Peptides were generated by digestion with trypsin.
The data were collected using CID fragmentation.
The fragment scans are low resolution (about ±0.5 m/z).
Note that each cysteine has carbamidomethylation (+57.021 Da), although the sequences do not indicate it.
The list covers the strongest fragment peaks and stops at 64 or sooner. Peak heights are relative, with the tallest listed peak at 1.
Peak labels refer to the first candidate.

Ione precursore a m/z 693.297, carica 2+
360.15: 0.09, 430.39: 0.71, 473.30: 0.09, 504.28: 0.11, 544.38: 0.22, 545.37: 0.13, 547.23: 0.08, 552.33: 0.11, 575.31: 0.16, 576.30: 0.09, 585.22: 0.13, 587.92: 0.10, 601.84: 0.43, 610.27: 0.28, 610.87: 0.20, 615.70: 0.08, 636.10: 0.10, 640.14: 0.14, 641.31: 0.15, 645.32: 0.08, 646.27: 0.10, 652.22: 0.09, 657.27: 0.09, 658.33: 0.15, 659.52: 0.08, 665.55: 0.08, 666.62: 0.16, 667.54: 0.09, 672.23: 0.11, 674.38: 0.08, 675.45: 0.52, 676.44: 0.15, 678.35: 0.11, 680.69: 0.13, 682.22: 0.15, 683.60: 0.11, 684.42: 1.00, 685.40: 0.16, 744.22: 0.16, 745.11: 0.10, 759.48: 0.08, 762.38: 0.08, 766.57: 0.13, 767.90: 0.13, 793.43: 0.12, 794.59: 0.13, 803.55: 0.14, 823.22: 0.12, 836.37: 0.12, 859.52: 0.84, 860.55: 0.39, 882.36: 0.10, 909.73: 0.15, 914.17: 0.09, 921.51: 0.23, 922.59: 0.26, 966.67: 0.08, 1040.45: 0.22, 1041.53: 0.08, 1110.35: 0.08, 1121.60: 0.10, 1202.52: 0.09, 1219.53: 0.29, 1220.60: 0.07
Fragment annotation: 504.28: y4, 575.31: y5 +A, 836.37: y7 +NF, 1040.45: y9 +GM[Oxidation], 585.22: y10(2+) +E, 882.36: b8, 1110.35: b10 +DI, 966.67: y8-NH3, 646.27: b6-H2O, 684.42: parent-H2O(2+), 1041.53: y9+i
Likeliest peptide: DTEGM[Oxidation]NFADIEK
Posterior probability: 0.98
Mods: oxidation on M5 | Molecular formula: C57H88N14O24S | Calculated mass: 1384.5817 Da | Share of listed intensity explained: 19% | Cleavages seen: 6 of 11 | Order not fixed by the main ion series: D1-T2, G4-M5, N6-F7, D9-I10, E11-K12